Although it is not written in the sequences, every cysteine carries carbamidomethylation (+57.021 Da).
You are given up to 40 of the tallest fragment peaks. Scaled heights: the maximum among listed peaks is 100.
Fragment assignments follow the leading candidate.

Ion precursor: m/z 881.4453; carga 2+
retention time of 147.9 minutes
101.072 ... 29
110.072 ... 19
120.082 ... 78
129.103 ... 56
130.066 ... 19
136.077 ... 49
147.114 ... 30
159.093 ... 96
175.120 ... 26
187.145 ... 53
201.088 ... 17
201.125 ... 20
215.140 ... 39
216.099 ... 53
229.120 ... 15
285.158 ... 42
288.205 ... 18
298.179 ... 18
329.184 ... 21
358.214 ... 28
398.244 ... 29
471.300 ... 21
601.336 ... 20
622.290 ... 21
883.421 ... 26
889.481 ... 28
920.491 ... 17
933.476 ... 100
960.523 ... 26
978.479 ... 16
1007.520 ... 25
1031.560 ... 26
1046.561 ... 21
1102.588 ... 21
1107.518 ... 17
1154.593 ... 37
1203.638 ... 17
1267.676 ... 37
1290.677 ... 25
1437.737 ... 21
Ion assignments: y1-H2O (129.103); y1 (147.114); immonium W (159.093); b2 (201.088); y5 (622.290); y8 (933.476); y9 (1046.561)
Putative peptide: AEWSELIPTIMENTK
Confidence: fairly high, 90%
Modified residues: none; Chemical formula: C78H124N18O26S; Bond coverage: 5 of 14; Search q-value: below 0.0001; Protein match: Importin-95 (CAALFM_C102240WA, Q59VX7); Protein's organism: Candida albicans; Order taken from the database: A1-E2, W3-L6, P8-I10, M11-T14

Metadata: organism=Candida albicans. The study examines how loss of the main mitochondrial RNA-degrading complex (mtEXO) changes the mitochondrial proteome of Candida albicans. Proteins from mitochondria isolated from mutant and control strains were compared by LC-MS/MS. The sample: material: isolated mitochondria; extract: FASP trypsin digest. The digestion used trypsin. These are HCD spectra acquired on LTQ Orbitrap Elite.